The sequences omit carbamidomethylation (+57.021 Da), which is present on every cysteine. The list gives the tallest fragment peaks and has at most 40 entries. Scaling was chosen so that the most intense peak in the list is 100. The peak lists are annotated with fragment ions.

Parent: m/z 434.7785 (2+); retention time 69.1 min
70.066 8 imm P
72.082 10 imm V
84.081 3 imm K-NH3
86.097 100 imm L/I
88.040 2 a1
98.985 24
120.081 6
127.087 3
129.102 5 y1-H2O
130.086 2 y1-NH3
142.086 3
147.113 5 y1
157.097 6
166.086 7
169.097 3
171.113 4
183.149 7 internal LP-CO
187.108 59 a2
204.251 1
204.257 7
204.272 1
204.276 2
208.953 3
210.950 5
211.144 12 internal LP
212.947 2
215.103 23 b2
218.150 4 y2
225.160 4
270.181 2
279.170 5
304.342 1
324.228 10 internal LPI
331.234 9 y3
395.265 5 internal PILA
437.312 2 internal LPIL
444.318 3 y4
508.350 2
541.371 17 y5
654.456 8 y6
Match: DVLPILAK [0.99]
Mods: none; Elemental formula: C41H73N9O11; Error: -0.6 ppm; Matched intensity: 77%; Backbone bonds with an ion: 6 of 7; Neutral mass: 867.542 Da; Order not fixed by the main ion series: D1-V2

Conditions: Cleavage enzyme: trypsin. Analysis was carried out on Q Exactive.